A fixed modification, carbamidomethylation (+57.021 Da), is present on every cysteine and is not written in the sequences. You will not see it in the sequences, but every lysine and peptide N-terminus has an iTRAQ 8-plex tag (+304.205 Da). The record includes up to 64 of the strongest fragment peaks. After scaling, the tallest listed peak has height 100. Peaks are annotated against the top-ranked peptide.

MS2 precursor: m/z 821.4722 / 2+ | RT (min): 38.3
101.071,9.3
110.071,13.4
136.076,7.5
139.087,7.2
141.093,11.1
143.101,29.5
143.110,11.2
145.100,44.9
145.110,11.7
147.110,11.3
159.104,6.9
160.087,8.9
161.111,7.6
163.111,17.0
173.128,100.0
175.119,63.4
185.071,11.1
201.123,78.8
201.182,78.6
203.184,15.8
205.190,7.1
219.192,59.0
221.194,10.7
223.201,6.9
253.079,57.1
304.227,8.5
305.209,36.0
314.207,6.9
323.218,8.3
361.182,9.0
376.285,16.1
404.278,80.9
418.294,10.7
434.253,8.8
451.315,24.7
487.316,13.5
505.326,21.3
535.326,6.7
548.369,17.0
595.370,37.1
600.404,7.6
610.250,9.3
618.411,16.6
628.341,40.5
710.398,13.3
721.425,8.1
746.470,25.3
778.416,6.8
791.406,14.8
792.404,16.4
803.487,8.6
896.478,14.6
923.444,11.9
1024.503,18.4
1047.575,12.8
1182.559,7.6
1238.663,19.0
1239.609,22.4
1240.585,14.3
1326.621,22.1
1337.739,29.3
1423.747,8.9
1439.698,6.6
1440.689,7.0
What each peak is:
451.315 y1+
595.370 y3+
710.398 y4+
896.478 y5+
1238.663 y8+
404.278 b1+
505.326 b2+
618.411 b3+
746.470 b4+
1047.575 b6+
487.316 b2-H2O+
600.404 b3-H2O+
376.285 a1+
101.071 immonium Q
305.209 cleaved tag
ID: VTLQWDGSK - 99%
Theoretical neutral mass: 1640.9347 Da; Intensity explained: 26%; Protein's organism: Penaeus vannamei; Measured neutral mass: 1640.930 Da

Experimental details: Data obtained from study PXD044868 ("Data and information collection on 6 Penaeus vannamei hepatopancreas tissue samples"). The biological material was derived from Penaeus vannamei. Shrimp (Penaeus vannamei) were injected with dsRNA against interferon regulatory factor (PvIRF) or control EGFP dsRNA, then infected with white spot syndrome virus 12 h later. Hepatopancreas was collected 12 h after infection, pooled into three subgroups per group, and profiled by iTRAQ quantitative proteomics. Experimental condition: material: hepatopancreas; treatment: white spot syndrome virus infection; time: 12 h post infection. Proteolysis: trypsin. Acquired on Q Exactive HF.